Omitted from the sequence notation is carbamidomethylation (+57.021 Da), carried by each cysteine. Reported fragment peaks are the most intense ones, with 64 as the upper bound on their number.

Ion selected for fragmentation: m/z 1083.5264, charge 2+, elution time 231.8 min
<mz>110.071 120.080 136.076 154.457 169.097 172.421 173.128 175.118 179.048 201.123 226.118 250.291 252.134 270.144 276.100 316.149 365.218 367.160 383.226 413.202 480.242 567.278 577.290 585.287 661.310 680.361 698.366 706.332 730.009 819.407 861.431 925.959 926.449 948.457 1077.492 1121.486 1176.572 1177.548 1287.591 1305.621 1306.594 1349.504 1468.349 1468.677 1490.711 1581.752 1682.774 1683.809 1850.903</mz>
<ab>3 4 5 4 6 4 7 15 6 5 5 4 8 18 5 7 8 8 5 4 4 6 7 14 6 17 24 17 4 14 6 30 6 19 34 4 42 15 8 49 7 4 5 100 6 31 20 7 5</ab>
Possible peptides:
* SLDPATLYEVEELETATER - confident, 99%
Modified residues: none | Elemental formula: C93H148N22O37 | Monoisotopic mass: 2165.0376 Da | Matched intensity: 78% | Backbone bonds with an ion: 13 of 18 | Organism: Homo sapiens
Annotated peaks:
- 136.076: Y immonium
- 169.097: int PA
- 173.128: a2
- 175.118: y1
- 201.123: b2
- 252.134: int PAT-H2O
- 270.144: int PAT
- 316.149: b3
- 383.226: int PATL
- 413.202: b4
- 567.278: b6-H2O
- 577.290: y5
- 585.287: b6
- 680.361: b7-H2O
- 698.366: b7
- 706.332: y6
- 819.407: y7
- 861.431: b8
- 925.959: y16++
- 948.457: y8
- 1077.492: y9
- 1176.572: y10
- 1287.591: y11-H2O
- 1305.621: y11
- 1468.677: y12
- 1581.752: y13
- 1850.903: y16

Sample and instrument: In terms of species, the sample is from Homo sapiens. Experimental condition: fraction: 09. Spectra were acquired by HCD fragmentation.